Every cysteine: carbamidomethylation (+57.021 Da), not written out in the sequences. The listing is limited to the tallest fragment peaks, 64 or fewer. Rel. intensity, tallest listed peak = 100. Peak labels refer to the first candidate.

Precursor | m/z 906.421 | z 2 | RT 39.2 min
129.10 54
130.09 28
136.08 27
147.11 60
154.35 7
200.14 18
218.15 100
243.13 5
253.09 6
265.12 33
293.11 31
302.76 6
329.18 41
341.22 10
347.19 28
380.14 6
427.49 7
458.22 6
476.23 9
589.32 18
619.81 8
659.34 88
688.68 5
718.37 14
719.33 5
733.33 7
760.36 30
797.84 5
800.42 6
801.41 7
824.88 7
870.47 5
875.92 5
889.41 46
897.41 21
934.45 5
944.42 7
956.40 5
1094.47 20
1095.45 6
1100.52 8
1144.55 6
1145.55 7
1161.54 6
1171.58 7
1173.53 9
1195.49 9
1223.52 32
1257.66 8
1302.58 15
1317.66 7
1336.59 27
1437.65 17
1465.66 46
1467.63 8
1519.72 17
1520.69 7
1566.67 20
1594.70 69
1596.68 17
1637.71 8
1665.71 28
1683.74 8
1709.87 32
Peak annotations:
147.11  y1
218.15  y2
347.19  y3
476.23  y4
589.32  y5
718.37  y6
934.45  y8
1317.66  y12
659.34  y12 2+
1519.72  y14
760.36  y14 2+
824.88  y15 2+
293.11  b2
380.14  b3
1094.47  b10
1223.52  b11
1336.59  b12
1465.66  b13
733.33  b13 2+
1594.70  b14
797.84  b14 2+
1665.71  b15
129.10  y1-H2O
130.09  y1-NH3
200.14  y2-H2O
329.18  y3-H2O
458.22  y4-H2O
1144.55  y10-NH3
265.12  a2
1437.65  a13
897.41  prec-H2O 2+
243.13  int EL
136.08  imm Y
1145.55  y10-NH3 M+1
Best candidate: YESDGVARSEELEEAK, probability 99%
Modified residues: none | Share of listed intensity explained: 75% | Cleavages seen: 11 of 15 | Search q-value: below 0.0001 | Neutral mass: 1810.827 Da | Order taken from the database: G5-R8, S9-E10

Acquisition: The sample originates from Drosophila melanogaster. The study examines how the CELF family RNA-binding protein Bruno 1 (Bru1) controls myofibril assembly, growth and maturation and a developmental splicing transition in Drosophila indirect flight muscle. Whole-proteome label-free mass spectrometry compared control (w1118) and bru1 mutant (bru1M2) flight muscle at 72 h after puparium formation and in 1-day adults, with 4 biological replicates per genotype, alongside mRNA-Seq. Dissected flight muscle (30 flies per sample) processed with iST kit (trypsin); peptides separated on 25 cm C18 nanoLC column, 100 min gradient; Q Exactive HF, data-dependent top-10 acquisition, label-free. Recorded for this sample: material: flight muscle. The peptides come from proteins digested with trypsin. The mass spectrometer used was Q Exactive HF, with HCD as the fragmentation method.